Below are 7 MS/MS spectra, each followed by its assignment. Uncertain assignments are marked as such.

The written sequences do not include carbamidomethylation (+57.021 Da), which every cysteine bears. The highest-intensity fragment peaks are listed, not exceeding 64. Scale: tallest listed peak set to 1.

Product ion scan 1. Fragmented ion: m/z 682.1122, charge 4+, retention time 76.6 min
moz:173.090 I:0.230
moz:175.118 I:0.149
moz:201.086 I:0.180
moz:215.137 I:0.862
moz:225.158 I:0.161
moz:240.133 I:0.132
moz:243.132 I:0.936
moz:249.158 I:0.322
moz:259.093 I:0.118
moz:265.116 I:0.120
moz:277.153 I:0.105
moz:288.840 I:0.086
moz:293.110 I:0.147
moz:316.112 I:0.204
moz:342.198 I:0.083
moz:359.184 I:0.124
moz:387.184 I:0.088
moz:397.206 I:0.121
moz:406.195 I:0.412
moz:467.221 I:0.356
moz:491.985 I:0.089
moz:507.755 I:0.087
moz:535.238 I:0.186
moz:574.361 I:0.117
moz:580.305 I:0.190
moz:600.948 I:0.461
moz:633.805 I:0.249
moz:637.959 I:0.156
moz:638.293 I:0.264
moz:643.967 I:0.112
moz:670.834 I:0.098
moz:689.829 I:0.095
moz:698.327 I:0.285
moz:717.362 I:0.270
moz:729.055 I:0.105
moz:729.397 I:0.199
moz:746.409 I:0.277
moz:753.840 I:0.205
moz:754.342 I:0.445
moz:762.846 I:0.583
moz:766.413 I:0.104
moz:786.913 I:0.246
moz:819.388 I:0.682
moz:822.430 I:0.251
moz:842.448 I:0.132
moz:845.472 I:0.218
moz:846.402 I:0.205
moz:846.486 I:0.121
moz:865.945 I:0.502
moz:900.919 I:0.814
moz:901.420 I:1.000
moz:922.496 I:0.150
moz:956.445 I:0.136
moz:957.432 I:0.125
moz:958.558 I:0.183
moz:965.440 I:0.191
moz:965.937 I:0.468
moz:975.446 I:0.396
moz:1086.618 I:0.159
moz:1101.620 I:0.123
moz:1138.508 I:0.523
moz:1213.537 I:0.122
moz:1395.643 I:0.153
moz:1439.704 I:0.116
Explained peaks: 175.118 y1 +R, 574.361 y5, 746.409 y7 +GD, 845.472 y8 +V, 958.558 y9 +L, 1086.618 y10 +Q, 766.413 y20+++, 842.448 y22+++ +DL, 201.086 b2 +AE, 316.112 b3 +D, 173.090 a2
Likeliest peptide: AEDLLEQDRIDQ(+0.98)LVQLVGDKATVR
Assignment confidence: very low, 35%
Competing matches: AEDLLEQ(+0.98)DRIDQLVQLVGDKATVR (very low, 30%); AEDLLEQDRIDQLVQLVGDKATVR picked at isotope +1 (very low, 20%)
Either deamidation, or the instrument picked a heavier isotope.
Precursor neutral mass: 2724.420 Da

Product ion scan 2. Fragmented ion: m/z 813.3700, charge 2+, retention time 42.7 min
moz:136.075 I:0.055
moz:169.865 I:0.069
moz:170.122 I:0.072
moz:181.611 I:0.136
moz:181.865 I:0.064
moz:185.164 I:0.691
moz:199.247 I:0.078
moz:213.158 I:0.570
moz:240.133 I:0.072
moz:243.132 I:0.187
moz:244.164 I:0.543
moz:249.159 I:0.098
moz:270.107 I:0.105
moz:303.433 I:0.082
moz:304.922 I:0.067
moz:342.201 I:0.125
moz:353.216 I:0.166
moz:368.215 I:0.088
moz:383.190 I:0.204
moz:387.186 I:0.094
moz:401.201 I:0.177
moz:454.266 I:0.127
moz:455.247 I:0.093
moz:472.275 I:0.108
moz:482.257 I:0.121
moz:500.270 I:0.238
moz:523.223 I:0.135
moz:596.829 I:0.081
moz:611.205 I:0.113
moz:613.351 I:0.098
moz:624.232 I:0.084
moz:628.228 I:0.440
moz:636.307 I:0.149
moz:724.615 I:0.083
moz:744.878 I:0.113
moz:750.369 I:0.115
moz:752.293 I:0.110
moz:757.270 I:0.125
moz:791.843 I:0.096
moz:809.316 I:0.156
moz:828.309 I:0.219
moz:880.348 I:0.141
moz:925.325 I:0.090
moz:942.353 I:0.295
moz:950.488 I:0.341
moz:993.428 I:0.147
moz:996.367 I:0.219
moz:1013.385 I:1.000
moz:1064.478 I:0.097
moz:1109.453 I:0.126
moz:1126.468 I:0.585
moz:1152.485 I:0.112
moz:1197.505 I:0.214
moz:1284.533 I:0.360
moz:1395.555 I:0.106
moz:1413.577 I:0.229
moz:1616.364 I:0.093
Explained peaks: 628.228 y6, 757.270 y7 +E, 828.309 y8 +A, 942.353 y9 +N, 1013.385 y10 +A, 1126.468 y11 +I, 1197.505 y12 +A, 1284.533 y13 +S, 1413.577 y14 +E, 213.158 b2 +VL, 342.201 b3 +E, 500.270 b5 +SA, 613.351 b6 +I, 611.205 y6-NH3, 925.325 y9-NH3, 996.367 y10-NH3, 482.257 b5-H2O, 185.164 a2, 472.275 a5, 243.132 LE internal, 401.201 LESA internal
Likeliest peptide: VLESAIANAEHNDGAD
Assignment confidence: very high, 99%
Competing matches: none in contention
Modified residues: none; Molecular formula: C66H104N20O28; Error: -4.6 ppm; Backbone bonds with an ion: 9 of 15; Precursor neutral mass: 1624.725 Da; Specificity: one end was not made by the enzyme

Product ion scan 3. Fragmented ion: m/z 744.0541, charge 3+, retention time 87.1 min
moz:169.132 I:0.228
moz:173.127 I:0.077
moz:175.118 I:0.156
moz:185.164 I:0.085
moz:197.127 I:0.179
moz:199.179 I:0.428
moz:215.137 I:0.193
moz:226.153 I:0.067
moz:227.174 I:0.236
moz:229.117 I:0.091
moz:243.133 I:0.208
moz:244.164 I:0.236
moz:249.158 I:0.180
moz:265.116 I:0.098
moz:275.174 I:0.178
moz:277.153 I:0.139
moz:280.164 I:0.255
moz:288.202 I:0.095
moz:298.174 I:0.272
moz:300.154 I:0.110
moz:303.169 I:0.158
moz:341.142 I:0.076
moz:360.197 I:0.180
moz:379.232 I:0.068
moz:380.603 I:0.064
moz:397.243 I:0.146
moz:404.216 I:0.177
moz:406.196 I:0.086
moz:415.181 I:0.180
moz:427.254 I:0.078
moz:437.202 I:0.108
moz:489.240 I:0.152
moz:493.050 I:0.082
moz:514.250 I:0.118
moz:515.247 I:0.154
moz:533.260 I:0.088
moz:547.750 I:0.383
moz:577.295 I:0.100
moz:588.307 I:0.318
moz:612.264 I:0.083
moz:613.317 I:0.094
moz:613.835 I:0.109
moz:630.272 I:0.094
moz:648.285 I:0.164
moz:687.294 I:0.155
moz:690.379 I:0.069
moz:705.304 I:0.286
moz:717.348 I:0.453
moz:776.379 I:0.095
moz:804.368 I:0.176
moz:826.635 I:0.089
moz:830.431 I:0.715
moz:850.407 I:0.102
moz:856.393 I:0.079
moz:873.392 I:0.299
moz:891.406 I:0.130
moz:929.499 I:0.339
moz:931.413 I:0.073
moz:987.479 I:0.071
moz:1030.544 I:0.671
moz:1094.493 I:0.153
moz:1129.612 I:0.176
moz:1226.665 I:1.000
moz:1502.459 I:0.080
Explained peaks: 175.118 y1 +R, 360.197 y3 +AN, 489.240 y4 +E, 588.307 y5 +V, 717.348 y6 +E, 830.431 y7 +I, 929.499 y8 +V, 1030.544 y9 +T, 1129.612 y10 +V, 1226.665 y11 +P, 613.835 y11++, 303.169 b2 +(+42.01)-IF, 404.216 b3 +T, 533.260 b4 +E, 648.285 b5 +D, 705.304 b6 +G, 804.368 b7 +V, 891.406 b8 +S, 515.247 b4-H2O, 630.272 b5-H2O, 687.294 b6-H2O, 873.392 b8-H2O, 275.174 a2, 776.379 a7, 169.132 PV-CO internal, 197.127 PV internal, 215.137 IE-CO internal, 229.117 EV internal, 243.133 IE internal, 280.164 SIP-H2O internal, 298.174 SIP internal, 300.154 VEA internal, 397.243 VSIP internal
Likeliest peptide: (+42.01)-IFTEDGVSIPVTVIEVEANR
Assignment confidence: high, 85%
Competing matches: none in contention
Modified residues: acetylation on the N-terminus; Molecular formula: C99H160N24O34; Error: -5.6 ppm; Backbone bonds with an ion: 17 of 19; Precursor neutral mass: 2229.140 Da

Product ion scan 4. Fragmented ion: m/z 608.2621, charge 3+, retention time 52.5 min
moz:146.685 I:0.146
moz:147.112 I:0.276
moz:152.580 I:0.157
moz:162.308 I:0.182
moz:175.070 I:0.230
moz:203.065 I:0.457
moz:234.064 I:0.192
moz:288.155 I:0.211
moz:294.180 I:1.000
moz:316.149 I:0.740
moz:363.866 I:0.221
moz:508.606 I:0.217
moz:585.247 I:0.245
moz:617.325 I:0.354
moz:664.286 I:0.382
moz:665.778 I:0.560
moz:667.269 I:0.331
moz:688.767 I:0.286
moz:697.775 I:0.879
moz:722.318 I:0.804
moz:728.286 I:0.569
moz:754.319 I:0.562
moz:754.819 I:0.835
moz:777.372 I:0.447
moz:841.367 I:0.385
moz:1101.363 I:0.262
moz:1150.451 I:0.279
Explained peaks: 147.112 y1 +K, 294.180 y2 +F, 728.286 y6, 841.367 y7 +L, 697.775 y12++, 754.319 y13++ +L, 203.065 b2 +SD, 316.149 b3 +I, 664.286 y6-CH4SO, 777.372 y7-CH4SO, 665.778 y12-CH4SO++, 688.767 y12-H2O++, 722.318 y13-CH4SO++, 175.070 a2, 288.155 a3, 754.819 y13++ 13C
Likeliest peptide: SDILGDEDHLGDM(+15.99)DFK
Assignment confidence: high, 90%
Competing matches: none in contention
Modified residues: oxidation on M13; Molecular formula: C76H115N19O31S; Error: -4.5 ppm; Backbone bonds with an ion: 7 of 15; Precursor neutral mass: 1821.764 Da; Specificity: one end was not made by the enzyme

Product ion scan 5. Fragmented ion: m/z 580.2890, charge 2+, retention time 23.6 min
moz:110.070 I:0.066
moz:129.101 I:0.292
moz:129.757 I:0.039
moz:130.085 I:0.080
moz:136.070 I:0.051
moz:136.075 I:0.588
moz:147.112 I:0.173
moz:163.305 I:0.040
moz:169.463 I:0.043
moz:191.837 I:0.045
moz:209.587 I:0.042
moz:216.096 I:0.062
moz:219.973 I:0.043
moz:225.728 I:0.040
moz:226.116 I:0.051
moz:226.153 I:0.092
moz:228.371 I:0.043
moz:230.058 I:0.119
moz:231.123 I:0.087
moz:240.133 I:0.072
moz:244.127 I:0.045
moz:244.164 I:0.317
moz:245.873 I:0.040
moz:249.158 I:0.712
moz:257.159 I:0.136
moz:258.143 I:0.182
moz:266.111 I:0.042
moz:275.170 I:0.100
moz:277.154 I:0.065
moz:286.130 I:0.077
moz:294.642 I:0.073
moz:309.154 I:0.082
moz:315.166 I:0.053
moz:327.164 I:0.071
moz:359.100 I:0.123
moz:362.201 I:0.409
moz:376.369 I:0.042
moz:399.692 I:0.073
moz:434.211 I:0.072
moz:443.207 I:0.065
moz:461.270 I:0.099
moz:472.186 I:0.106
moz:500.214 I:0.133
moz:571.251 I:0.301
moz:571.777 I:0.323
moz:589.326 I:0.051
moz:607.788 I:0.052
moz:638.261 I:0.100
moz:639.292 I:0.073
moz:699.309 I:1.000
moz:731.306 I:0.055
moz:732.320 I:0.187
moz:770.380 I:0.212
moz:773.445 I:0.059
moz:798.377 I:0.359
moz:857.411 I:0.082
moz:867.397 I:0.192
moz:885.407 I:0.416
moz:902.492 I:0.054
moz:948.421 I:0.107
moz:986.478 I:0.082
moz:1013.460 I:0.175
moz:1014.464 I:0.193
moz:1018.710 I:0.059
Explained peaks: 147.112 y1 +K, 275.170 y2 +Q, 362.201 y3 +S, 461.270 y4 +V, 589.326 y5 +Q, 773.445 y7 +LA, 500.214 b4, 571.251 b5 +A, 699.309 b6 +Q, 798.377 b7 +V, 885.407 b8 +S, 1013.460 b9 +Q, 129.101 y1-H2O, 130.085 y1-NH3, 257.159 y2-H2O, 258.143 y2-NH3, 867.397 b8-H2O, 770.380 a7, 857.411 a8, 571.777 precursor-NH3++, 216.096 SQ internal, 315.166 QVS internal, 1014.464 b9 13C
Likeliest peptide: M(+15.99)QE(-18.01)LAQVSQK
Assignment confidence: moderate, 65%
Competing matches: none in contention
Precursor neutral mass: 1158.563 Da

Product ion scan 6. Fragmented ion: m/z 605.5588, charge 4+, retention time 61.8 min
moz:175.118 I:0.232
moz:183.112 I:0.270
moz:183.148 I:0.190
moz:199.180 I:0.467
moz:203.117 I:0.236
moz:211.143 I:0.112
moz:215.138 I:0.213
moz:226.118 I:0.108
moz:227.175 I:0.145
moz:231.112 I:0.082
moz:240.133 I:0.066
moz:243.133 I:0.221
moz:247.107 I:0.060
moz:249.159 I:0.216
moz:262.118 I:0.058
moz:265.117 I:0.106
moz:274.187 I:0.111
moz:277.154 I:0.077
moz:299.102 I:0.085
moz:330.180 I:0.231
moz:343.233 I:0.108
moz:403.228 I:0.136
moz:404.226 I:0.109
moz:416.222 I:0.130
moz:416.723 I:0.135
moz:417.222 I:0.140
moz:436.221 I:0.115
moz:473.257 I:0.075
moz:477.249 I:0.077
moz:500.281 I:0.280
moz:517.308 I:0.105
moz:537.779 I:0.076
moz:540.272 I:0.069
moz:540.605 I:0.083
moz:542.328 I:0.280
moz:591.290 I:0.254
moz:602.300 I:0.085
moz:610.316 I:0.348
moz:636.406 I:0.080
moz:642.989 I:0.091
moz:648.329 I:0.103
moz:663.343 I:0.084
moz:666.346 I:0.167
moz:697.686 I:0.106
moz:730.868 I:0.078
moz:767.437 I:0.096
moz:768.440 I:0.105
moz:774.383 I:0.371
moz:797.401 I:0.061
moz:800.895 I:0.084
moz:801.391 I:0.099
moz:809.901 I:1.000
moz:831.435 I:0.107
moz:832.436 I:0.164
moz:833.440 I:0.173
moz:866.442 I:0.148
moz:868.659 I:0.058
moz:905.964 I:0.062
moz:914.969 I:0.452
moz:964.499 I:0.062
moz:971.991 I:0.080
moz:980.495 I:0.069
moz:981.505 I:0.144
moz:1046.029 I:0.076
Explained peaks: 175.118 y1 +R, 403.228 y3 +LD, 473.257 y8++, 537.779 y9++ +E, 602.300 y10++ +E, 666.346 y11++ +K, 730.868 y12++ +E, 774.383 y13++ +S, 809.901 y14++ +A, 540.272 y14+++, 866.442 y15++ +I, 914.969 y16++ +P, 610.316 y16+++, 971.991 y17++ +N, 648.329 y17+++, 183.112 b2 +(+26.02)-VG, 330.180 b3 +F, 477.249 b4 +F, 591.290 b5 +N, 800.895 y14-H2O++, 801.391 y14-NH3++, 905.964 y16-H2O++, 183.148 PI-CO internal, 211.143 PI internal, 262.118 FN internal, 540.605 y14+++ 13C
Likeliest peptide: (+26.02)-VGFFNPIASEKEEGTRLDLDR
Assignment confidence: high, 85%
Competing matches: none in contention
Modified residues: an acetaldehyde adduct on the N-terminus; Error: -4.9 ppm; Backbone bonds with an ion: 14 of 20; Precursor neutral mass: 2418.206 Da

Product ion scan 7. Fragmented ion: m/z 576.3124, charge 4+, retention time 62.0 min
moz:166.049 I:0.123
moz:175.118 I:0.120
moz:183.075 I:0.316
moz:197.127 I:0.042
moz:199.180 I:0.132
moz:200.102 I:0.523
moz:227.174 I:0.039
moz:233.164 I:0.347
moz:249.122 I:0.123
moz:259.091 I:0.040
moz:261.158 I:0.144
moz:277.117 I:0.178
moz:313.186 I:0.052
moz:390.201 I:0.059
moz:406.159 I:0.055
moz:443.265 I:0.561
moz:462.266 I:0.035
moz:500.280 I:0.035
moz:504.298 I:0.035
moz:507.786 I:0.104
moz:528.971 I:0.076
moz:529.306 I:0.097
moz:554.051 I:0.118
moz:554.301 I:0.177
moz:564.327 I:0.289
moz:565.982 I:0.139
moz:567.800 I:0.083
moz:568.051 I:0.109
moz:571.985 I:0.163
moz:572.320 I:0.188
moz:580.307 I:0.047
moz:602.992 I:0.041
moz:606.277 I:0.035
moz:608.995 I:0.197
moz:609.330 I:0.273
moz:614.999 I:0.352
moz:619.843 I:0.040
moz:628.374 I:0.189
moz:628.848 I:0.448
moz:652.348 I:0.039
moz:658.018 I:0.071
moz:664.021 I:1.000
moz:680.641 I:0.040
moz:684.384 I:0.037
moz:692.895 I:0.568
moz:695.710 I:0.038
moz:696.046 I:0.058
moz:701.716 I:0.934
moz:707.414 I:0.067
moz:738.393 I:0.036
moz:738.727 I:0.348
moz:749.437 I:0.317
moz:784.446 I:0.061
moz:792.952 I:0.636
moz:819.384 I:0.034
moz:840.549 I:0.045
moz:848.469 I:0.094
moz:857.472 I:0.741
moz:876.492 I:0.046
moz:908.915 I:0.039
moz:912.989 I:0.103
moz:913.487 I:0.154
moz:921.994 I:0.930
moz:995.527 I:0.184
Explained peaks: 175.118 y1 +R, 628.374 y6, 443.265 y8++ +TR, 507.786 y9++ +E, 564.327 y10++ +I, 628.848 y11++ +E, 692.895 y12++ +K, 462.266 y12+++, 749.437 y13++ +L, 792.952 y14++ +S, 528.971 y14+++, 857.472 y15++ +E, 571.985 y15+++, 921.994 y16++ +E, 614.999 y16+++, 995.527 y17++ +F, 664.021 y17+++, 701.716 y18+++ +L, 200.102 b2 +AQ, 313.186 b3 +L, 619.843 y11-H2O++, 684.384 y12-NH3++, 784.446 y14-NH3++, 848.469 y15-H2O++, 912.989 y16-H2O++, 913.487 y16-NH3++, 183.075 b2-NH3, 233.164 LF-CO internal, 249.122 FE-CO internal, 259.091 EE internal, 261.158 LF internal, 277.117 FE internal, 390.201 LFE internal, 406.159 FEE internal, 500.280 IETR internal, 529.306 y14+++ 13C, 572.320 y15+++ 13C
Likeliest peptide: AQLFEESLKEIETRPGSIVR
Assignment confidence: very high, 99%
Competing matches: none in contention
Modified residues: none; Molecular formula: C101H168N28O33; Error: -5.4 ppm; Backbone bonds with an ion: 13 of 19; Precursor neutral mass: 2301.220 Da; Specificity: one end was not made by the enzyme

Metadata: Proteolysis was carried out with trypsin. How were the spectra acquired? On Orbitrap Fusion Lumos, using HCD.